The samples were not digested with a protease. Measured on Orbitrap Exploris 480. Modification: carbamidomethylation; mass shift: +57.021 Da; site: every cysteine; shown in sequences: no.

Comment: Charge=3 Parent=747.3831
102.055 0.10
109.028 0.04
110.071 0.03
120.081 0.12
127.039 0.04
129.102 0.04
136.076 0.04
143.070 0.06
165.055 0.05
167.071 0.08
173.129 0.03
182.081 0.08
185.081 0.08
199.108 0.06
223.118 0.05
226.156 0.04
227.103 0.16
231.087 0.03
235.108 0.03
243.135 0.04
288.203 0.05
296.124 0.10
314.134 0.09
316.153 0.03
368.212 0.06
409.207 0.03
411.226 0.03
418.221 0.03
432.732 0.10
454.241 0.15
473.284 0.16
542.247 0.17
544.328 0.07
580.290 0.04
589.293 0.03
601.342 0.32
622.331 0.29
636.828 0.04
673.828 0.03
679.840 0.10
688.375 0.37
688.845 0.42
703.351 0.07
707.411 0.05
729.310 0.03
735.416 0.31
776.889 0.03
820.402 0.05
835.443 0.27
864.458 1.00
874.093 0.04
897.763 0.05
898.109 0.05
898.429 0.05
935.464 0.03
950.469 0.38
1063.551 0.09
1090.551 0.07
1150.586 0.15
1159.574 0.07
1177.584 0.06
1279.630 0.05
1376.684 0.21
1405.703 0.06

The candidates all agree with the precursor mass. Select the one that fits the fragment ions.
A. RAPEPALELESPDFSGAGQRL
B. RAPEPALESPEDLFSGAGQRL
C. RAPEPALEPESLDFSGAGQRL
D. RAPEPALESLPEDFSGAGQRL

C
b and y ions that find a matching peak: 20 for A, 22 for B, 25 for C and 20 for D.

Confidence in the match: 99%
Peak assignments:
b8 864.458
y13(2+) 688.845
y9 950.469
y7 688.375
y6 601.342
b7 735.416
b6 622.331
y8 835.443
y13 1376.684
internal PESLD 542.247
internal PE 227.103
y4 473.284
b4 454.241
y11 1150.586
imm F 120.081
imm E 102.055
y13-H2O(2+) 679.840
internal PES-H2O 296.124
b8(2+) 432.732
y10 1063.551
internal PES 314.134
b10 1090.551
b11-H2O 1159.574
b13(2+) 703.351
b11 1177.584
internal PE-CO 199.108
b13 1405.703
b7(2+) 368.212
b15(2+) 820.402
y12 1279.630
y2 288.203
internal LE 243.135
b12-H2O(2+) 636.828
b11-H2O(2+) 580.290
internal EPAL 411.226
b14(2+) 776.889
internal FS 235.108
internal SLD 316.153
b11(2+) 589.293
y8(2+) 418.221